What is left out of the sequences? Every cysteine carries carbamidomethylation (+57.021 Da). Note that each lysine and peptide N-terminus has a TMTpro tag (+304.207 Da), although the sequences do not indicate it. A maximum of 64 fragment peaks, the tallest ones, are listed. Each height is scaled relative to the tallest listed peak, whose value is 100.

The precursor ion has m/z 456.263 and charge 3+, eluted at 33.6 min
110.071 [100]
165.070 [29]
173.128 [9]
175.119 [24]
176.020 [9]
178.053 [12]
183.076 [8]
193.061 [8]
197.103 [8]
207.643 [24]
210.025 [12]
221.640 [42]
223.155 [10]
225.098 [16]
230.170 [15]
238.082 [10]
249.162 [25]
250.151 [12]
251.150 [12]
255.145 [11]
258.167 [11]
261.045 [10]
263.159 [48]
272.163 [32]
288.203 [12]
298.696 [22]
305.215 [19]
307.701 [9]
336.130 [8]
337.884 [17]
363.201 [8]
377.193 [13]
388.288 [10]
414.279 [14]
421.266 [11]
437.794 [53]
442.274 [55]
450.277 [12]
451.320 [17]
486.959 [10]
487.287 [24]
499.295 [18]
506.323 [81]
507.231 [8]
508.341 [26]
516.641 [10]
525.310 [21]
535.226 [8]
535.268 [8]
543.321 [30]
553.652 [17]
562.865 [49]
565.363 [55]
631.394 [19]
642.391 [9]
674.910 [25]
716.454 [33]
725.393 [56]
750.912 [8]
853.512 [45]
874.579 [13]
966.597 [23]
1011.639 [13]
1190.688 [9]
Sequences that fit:
1) HTVCGGK (confidence 0.99)
Modifications: only the fixed ones; Calculated monoisotopic mass: 1365.7684 Da; Bond coverage: 6 of 6; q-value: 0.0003; Source protein: Autophagy-related protein 2 homolog B (Atg2b, Q80XK6); Position in protein: 1592-1598; Species: Mus musculus; Order not fixed by the main ion series: none
Peak identities: 110.071 imm H; 221.640 b1++; 263.159 b2-H2O++; 272.163 b2++; 305.215 whole tag; 363.201 y4++; 414.279 a1; 442.274 b1; 451.320 y1; 508.341 y2; 525.310 b2-H2O; 543.321 b2; 565.363 y3; 642.391 b3; 725.393 y4

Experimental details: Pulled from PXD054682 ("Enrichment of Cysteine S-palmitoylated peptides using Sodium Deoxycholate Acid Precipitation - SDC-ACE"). The study's record names Acyrthosiphon pisum and Mus musculus. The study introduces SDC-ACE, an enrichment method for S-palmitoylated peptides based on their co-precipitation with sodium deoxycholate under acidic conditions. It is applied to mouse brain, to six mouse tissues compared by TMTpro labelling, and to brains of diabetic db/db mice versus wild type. The sample: material: tissue membrane protein fraction (pooled TMT mix of six tissues); tmt channels: kidney, heart, brain, liver, brown adipose tissue, white adipose tissue (2 replicates each), tissue mixture; extract: SDC-ACE enriched de-palmitoylated peptides; method: TMTpro labelling, high pH RP fractionation, Orbitrap Exploris 480, HCD; fraction: high pH fraction 05. The protease here was trypsin. Frag. method: HCD.